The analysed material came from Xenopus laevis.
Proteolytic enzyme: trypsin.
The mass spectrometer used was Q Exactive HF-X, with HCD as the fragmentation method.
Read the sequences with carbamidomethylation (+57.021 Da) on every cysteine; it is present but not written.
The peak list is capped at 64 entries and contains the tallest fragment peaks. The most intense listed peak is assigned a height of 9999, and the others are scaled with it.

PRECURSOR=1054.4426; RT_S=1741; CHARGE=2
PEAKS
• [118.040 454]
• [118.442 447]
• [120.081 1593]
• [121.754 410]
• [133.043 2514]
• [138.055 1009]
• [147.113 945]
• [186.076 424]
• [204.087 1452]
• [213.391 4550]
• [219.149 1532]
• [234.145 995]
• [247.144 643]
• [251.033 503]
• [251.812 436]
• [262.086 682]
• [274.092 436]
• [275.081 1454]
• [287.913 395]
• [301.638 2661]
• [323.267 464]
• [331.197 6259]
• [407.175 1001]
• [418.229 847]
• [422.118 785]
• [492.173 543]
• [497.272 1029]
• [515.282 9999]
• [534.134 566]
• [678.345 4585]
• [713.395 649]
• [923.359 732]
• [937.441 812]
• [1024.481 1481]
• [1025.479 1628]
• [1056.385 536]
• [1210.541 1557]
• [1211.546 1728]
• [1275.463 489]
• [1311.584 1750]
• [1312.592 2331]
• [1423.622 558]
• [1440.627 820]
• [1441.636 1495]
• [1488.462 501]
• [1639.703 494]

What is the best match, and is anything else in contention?
VFCNM[Oxidation]ETGESCVYPSPSK
Estimated probability: 99%

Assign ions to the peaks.
y5 at 515.282; y3 at 331.197; y6 at 678.345; imm C(cam) at 133.043; y12 isotope at 1312.592; y12 at 1311.584; y11 isotope at 1211.546; y9 isotope at 1025.479; imm F at 120.081; y11 at 1210.541; a2 at 219.149; y9 at 1024.481; int. CN at 275.081; y5-H2O at 497.272; b3 at 407.175; y2 at 234.145; y1 at 147.113; y4 at 418.229; y13 at 1440.627; y8 at 937.441; int. CNM[Oxidation] at 422.118; int. NM[Oxidation] at 262.086; b2 at 247.144; int. NM[Oxidation]ET at 492.173

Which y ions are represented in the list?
y1, y2, y3, y4, y5, y6, y8, y9, y11, y12 and y13.